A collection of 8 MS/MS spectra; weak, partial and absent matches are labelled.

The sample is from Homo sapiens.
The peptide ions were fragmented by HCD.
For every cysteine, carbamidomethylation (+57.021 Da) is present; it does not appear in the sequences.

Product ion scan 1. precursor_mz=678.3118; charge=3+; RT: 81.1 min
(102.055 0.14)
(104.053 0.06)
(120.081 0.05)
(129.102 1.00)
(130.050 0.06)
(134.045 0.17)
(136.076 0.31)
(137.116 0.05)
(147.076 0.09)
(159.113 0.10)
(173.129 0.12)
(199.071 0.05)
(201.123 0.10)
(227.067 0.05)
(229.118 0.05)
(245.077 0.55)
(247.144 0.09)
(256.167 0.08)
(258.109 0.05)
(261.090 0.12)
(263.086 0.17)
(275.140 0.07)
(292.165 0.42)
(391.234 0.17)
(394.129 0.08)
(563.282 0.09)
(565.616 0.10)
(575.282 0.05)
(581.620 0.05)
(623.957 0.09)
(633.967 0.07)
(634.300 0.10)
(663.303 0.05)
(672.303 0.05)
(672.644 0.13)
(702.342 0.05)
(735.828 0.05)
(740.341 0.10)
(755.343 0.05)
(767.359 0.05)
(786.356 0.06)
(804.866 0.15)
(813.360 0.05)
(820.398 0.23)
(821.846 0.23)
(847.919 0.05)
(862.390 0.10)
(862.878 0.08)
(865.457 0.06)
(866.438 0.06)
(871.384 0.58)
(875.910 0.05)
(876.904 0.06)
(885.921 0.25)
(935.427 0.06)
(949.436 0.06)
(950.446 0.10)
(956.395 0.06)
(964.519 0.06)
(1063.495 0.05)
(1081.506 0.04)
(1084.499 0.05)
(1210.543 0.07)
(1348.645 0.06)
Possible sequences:
- YKVGDQEEKTKDFAMED, 0.99
Elemental formula: C87H133N21O33S | Theoretical neutral mass: 2031.9095 Da | Explained intensity: 56% | Stretches of unproven order: G4-D5, Q6-E8, T10-A14
Marked peaks: 134.045: y1 +D | 263.086: y2 +E | 394.129: y3 +M | 956.395: y8 | 1084.499: y9 +K | 735.828: y12²⁺ +QEE | 821.846: y14²⁺ +GD | 871.384: y15²⁺ +V | 935.427: y16²⁺ +K | 623.957: y16³⁺ | 292.165: b2 +YK | 391.234: b3 +V | 563.282: b5 +GD | 949.436: b8 +QEE | 885.921: b15²⁺ | 950.446: b16²⁺ +E | 245.077: y2-H2O | 862.390: y15-H2O²⁺ | 862.878: y15-NH3²⁺ | 275.140: b2-NH3 | 702.342: b12-H2O²⁺ | 876.904: b15-H2O²⁺ | 672.303: prec-H2O³⁺ | 672.644: prec-NH3³⁺ | 258.109: internal QE | 261.090: internal ME | 102.055: imm(E) | 104.053: imm(M) | 120.081: imm(F) | 136.076: imm(Y)

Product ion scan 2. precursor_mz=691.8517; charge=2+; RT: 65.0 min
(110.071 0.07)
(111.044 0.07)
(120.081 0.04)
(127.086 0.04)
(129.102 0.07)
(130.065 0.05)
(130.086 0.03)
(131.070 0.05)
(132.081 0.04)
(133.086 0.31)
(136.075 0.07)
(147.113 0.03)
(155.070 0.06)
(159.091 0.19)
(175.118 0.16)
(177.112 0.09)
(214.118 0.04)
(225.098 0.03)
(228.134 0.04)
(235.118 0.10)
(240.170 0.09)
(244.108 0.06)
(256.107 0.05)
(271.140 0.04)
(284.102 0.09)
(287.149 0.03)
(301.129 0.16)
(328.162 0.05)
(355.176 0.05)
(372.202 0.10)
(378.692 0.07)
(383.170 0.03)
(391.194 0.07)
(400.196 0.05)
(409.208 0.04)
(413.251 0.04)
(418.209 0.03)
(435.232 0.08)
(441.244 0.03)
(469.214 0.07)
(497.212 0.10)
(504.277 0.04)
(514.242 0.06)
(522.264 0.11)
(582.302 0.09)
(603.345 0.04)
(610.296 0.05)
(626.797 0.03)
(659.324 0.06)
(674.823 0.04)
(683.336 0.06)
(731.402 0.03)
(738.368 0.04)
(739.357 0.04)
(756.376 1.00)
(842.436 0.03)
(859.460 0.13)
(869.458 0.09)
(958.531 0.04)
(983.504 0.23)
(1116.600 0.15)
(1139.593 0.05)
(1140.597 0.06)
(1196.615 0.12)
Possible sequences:
- WGGVNIPHSPYR, 0.99
Elemental formula: C64H91N19O16 | Theoretical neutral mass: 1381.6891 Da | Explained intensity: 62% | Stretches of unproven order: P10-Y11
Marked peaks: 175.118: y1 +R | 435.232: y3 +PY | 522.264: y4 +S | 659.324: y5 +H | 756.376: y6 +P | 378.692: y6²⁺ | 869.458: y7 +I | 983.504: y8 +N | 1139.593: y10 +GV | 1196.615: y11 +G | 244.108: b2 +WG | 301.129: b3 +G | 400.196: b4 +V | 514.242: b5 +N | 418.209: y3-NH3 | 738.368: y6-H2O | 739.357: y6-NH3 | 497.212: b5-NH3 | 610.296: b6-NH3 | 372.202: a4 | 683.336: prec-NH3²⁺ | 214.118: internal VN | 225.098: internal HS | 228.134: internal NI | 235.118: internal PH | 271.140: internal GVN | 328.162: internal GGVN | 110.071: imm(H) | 136.075: imm(Y) | 159.091: imm(W) | 1140.597: y10+i

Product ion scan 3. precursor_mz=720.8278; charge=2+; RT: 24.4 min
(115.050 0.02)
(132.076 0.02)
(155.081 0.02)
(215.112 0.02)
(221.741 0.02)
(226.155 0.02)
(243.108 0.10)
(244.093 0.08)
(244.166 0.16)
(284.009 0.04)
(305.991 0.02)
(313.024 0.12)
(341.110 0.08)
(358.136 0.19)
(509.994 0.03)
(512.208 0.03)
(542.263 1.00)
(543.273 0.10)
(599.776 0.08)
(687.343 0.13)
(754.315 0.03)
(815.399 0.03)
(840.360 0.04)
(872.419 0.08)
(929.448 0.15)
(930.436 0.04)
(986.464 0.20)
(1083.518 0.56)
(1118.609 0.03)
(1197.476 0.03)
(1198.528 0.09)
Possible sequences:
- GGQDPGGGQGSGGGQPK, 0.99
Elemental formula: C56H89N21O24 | Theoretical neutral mass: 1439.6389 Da | Explained intensity: 85% | Stretches of unproven order: G10-Q15, P16-K17
Marked peaks: 244.166: y2 +PK | 687.343: y8 | 815.399: y9 +Q | 872.419: y10 +G | 929.448: y11 +G | 986.464: y12 +G | 1083.518: y13 +P | 542.263: y13²⁺ | 599.776: y14²⁺ +D | 115.050: b2 +GG | 243.108: b3 +Q | 358.136: b4 +D | 512.208: b6 +PG | 754.315: b9 +GGQ | 1197.476: b15 | 226.155: y2-H2O | 341.110: b4-NH3 | 215.112: a3 | 155.081: internal PG | 244.093: internal QD

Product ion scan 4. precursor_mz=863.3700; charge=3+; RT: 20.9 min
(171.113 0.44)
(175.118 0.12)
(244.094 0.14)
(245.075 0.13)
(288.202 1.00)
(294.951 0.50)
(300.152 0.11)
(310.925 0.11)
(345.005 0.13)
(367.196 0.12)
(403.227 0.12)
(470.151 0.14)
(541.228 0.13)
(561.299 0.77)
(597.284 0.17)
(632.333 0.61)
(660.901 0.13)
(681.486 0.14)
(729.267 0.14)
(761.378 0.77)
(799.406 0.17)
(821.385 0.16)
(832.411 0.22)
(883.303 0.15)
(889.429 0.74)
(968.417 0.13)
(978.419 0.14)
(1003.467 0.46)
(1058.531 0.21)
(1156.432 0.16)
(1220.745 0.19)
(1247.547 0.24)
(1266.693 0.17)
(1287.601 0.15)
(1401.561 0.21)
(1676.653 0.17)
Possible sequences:
- VAEPAENEQDEQDENGAEASADLR picked at isotope +1, 0.50
- VAEPAENEQDEQ(deam)DENGAEASADLR, 0.15
- VAEPAEN(deam)EQDEQDENGAEASADLR, 0.10
- VAEPAENEQ(deam)DEQDENGAEASADLR, 0.10
Marked peaks for the first candidate: 175.118: y1 +R | 288.202: y2 +L | 403.227: y3 +D | 561.299: y5 +SA | 632.333: y6 +A | 761.378: y7 +E | 832.411: y8 +A | 889.429: y9 +G | 1003.467: y10 +N | 1247.547: y12 +DE | 171.113: b2 +VA | 300.152: b3 +E | 597.284: b6 +PAE | 968.417: b9 +NEQ | 244.094: internal EN | 245.075: internal DE

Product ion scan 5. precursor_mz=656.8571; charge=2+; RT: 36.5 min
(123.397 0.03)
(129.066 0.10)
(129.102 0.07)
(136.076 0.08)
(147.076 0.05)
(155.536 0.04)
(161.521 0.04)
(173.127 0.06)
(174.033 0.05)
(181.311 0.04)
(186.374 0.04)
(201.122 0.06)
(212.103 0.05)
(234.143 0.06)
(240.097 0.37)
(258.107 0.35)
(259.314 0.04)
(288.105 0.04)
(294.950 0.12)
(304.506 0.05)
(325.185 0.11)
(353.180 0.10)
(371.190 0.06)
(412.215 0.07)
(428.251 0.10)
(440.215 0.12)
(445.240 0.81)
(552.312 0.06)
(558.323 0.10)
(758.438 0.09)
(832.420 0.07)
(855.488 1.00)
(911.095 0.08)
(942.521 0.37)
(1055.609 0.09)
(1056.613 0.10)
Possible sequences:
- Q(deam)QLSPSLLPNSK, 0.80
- QQ(deam)LSPSLLPNSK, 0.20
Marked peaks for the first candidate: 234.143: y2 +SK | 445.240: y4 +PN | 558.323: y5 +L | 758.438: y7 +SL | 855.488: y8 +P | 428.251: y8²⁺ | 942.521: y9 +S | 1055.609: y10 +L | 258.107: b2 +Q(deam)Q | 371.190: b3 +L | 129.102: y1-H2O | 240.097: b2-H2O | 353.180: b3-H2O | 440.215: b4-H2O | 173.127: internal LS-CO | 201.122: internal LS | 212.103: internal PN | 325.185: internal LPN | 412.215: internal LPNS | 1056.613: y10+i

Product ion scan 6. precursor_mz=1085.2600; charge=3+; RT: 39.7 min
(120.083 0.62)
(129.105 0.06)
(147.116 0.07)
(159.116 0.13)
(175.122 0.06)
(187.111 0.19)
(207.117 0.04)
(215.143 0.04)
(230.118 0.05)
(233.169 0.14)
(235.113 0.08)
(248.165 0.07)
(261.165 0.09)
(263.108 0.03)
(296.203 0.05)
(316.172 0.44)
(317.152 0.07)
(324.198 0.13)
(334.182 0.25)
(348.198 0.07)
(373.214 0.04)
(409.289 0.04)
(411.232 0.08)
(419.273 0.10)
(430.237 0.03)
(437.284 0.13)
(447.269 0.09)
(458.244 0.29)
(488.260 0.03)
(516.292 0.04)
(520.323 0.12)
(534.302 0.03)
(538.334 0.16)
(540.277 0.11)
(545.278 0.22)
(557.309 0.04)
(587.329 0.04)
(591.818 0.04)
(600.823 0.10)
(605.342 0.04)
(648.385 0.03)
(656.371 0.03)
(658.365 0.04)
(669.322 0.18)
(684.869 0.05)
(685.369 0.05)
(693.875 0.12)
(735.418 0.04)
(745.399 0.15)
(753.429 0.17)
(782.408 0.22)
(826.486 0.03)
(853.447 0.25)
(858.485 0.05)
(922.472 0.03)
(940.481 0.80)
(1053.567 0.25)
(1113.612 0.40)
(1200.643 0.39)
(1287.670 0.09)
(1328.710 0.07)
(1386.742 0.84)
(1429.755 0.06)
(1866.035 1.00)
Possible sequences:
- FLLLLWLPDTTGEIVLTQSPGTLSLSPGER, 0.90
Elemental formula: C150H241N35O45 | Theoretical neutral mass: 3252.7646 Da | Explained intensity: 39% | Stretches of unproven order: F1-L2, L3-L16, P20-T22, P27-E29
Marked peaks: 175.122: y1 +R | 458.244: y4 +PGE | 545.278: y5 +S | 658.365: y6 +L | 745.399: y7 +S | 858.485: y8 +L | 1113.612: y11 +PGT | 557.309: y11²⁺ | 1200.643: y12 +S | 600.823: y12²⁺ | 1328.710: y13 +Q | 1429.755: y14 +T | 261.165: b2 +FL | 591.818: y12-H2O²⁺ | 1866.035: y18-H2O | 233.169: a2 | 317.152: internal TQS | 430.237: internal LTQS | 120.083: imm(F)

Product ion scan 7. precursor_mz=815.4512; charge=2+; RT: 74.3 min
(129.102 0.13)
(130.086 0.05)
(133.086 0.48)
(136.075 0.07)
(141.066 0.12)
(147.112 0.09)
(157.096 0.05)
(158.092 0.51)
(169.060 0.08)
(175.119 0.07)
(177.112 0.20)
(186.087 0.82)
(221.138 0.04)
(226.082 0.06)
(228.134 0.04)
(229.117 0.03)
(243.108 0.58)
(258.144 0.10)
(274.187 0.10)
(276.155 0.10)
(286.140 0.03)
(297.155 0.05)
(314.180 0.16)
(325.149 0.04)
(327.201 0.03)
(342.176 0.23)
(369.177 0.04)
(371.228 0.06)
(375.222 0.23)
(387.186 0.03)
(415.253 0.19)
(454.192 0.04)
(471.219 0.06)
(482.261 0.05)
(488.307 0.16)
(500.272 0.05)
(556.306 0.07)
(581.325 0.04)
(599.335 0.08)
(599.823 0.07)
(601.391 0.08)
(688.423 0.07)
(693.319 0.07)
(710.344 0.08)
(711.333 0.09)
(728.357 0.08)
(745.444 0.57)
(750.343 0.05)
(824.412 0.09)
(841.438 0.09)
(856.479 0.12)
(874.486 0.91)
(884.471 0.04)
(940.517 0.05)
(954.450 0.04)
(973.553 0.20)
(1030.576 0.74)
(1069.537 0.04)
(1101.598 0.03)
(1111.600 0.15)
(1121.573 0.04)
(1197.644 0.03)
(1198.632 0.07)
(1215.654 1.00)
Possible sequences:
- TIAKNAGVEGSLIVEK picked at isotope +1, 0.90
Elemental formula: C71H125N19O24 | Theoretical neutral mass: 1627.9145 Da | Explained intensity: 72% | Stretches of unproven order: T1-K4, N5-A6
Marked peaks: 147.112: y1 +K | 276.155: y2 +E | 375.222: y3 +V | 488.307: y4 +I | 601.391: y5 +L | 688.423: y6 +S | 745.444: y7 +G | 874.486: y8 +E | 973.553: y9 +V | 1030.576: y10 +G | 1215.654: y12 +NA | 129.102: y1-H2O | 130.086: y1-NH3 | 258.144: y2-H2O | 856.479: y8-H2O | 1197.644: y12-H2O | 1198.632: y12-NH3 | 599.823: y12-NH3²⁺ | 157.096: internal GV | 158.092: internal NA-CO | 186.087: internal NA | 228.134: internal AGV | 229.117: internal VE | 243.108: internal NAG | 286.140: internal GVE | 314.180: internal AKN | 342.176: internal NAGV | 371.228: internal GSLI | 387.186: internal EGSL

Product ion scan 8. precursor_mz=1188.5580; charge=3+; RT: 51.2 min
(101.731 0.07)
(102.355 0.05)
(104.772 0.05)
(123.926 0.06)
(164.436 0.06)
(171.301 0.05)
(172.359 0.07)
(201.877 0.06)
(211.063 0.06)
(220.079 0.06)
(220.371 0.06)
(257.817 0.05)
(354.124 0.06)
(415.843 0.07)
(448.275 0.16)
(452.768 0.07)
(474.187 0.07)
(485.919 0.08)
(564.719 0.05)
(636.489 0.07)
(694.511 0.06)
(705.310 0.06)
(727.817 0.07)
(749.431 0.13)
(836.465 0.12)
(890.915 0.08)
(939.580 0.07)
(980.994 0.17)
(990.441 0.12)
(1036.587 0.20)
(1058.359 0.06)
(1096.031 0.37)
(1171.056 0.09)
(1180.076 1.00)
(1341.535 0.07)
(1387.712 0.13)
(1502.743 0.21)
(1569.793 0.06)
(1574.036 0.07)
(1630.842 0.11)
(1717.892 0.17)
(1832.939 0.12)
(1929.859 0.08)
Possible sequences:
- (carb)-DNALQSGNSQESVTEQDSKDSTYSLSSTLTLSK, 0.90
Elemental formula: C144H235N41O64 | Theoretical neutral mass: 3562.6395 Da | Explained intensity: 58% | Stretches of unproven order: D1-V13, T14-E15, S21-Y23, S24-L25, S27-L29, T30-K33
Marked peaks: 448.275: y4 | 749.431: y7 +STL | 836.465: y8 +S | 1036.587: y10 +SL | 1387.712: y13 +STY | 1502.743: y14 +D | 1630.842: y15 +K | 1717.892: y16 +S | 1832.939: y17 +D | 980.994: y18²⁺ +Q | 1096.031: y20²⁺ +TE | 1180.076: y22-H2O²⁺